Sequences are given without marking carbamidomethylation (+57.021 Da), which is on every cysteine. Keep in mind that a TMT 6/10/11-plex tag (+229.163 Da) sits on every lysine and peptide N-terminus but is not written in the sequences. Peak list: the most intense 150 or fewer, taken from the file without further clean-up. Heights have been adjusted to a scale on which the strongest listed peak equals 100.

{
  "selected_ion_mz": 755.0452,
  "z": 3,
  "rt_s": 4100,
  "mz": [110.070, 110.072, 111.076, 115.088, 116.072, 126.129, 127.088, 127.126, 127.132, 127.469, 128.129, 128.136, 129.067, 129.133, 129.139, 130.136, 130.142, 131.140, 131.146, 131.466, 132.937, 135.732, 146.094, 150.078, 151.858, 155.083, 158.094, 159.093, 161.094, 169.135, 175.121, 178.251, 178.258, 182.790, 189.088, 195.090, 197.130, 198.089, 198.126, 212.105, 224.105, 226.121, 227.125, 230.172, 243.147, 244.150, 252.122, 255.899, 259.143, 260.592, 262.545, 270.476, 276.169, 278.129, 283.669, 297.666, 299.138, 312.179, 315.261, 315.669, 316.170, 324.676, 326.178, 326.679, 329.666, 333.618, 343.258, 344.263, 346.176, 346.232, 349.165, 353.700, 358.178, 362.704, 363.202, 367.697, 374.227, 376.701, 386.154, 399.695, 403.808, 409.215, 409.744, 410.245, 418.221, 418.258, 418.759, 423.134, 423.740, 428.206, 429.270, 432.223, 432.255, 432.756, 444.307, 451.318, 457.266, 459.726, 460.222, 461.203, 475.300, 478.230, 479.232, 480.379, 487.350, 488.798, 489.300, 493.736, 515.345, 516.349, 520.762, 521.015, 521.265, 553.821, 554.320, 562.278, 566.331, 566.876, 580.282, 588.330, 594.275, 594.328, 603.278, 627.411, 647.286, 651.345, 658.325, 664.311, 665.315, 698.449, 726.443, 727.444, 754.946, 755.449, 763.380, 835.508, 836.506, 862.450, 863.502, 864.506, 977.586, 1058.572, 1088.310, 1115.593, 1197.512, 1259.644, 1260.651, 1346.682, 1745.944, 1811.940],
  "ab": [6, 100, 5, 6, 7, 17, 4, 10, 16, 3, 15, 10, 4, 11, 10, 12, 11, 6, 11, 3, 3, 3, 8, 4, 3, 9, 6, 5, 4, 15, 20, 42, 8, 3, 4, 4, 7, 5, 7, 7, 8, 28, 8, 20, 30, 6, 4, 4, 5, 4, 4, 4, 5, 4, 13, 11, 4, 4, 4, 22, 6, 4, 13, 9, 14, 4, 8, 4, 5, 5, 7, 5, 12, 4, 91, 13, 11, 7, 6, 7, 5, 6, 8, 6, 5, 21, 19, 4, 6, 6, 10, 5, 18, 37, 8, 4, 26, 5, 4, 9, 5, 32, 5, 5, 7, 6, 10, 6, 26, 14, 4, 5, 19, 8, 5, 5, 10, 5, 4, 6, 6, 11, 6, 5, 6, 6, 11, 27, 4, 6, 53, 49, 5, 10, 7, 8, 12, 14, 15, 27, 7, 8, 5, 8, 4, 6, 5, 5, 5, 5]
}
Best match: GSM(ox)HGTTSGSGPVVVWN(deam)STR
Reliability: confident, 99%
Share of listed intensity explained: 42%
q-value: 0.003
Protein: Mycofactocin maturase MftC (Dhaf_3352, B8G2M0)
Protein positions: 26-45
Species: Desulfitobacterium hafniense
Observed mass: 2262.114 Da
Assignments: 110.07 (Imm-H), 111.08 (Imm-H iso1), 126.13 (tag reporter), 127.13 (tag reporter), 127.13 (tag reporter), 128.13 (tag reporter), 128.14 (tag reporter), 129.13 (tag reporter), 129.14 (tag reporter), 130.14 (tag reporter), 130.14 (tag reporter), 131.14 (tag reporter), 131.15 (tag reporter), 158.09 (y1-NH3), 159.09 (Imm-W), 175.12 (y1), 230.17 (whole tag), 259.14 (y2-NH3), 276.17 (y2), 299.14 (internal GSGP), 329.67 (b4++), 346.18 (y3-NH3), 346.23 (a2), 358.18 (b5++), 363.20 (y3), 374.23 (b2), 399.70 (b6-H2O++), 457.27 (b3-CH4SO), 460.22 (y4-H2O), 461.20 (y4-NH3), 478.23 (y4), 479.23 (y4 iso1), 493.74 (b8-H2O++), 521.27 (b3), 594.28 (b11-H2O++), 594.33 (b4-CH4SO), 603.28 (b11++), 647.29 (y5-NH3), 651.35 (b5-CH4SO), 658.33 (b4), 664.31 (y5), 665.32 (y5 iso1), 763.38 (y6), 862.45 (y7), 1058.57 (y9), 1115.59 (y10), 1259.64 (y12), 1260.65 (y12 iso1), 1346.68 (y13)

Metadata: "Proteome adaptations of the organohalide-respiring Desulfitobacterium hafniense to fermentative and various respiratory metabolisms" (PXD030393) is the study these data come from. Sample: Desulfitobacterium hafniense DCB-2. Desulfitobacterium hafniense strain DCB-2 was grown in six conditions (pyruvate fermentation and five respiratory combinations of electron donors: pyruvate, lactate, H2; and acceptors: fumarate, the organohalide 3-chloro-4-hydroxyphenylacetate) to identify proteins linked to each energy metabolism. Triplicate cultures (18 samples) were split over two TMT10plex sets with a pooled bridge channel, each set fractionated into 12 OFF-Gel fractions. The protein sample was treated with trypsin for digestion. Fragmentation was carried out by HCD, with Orbitrap Fusion Lumos as the instrument.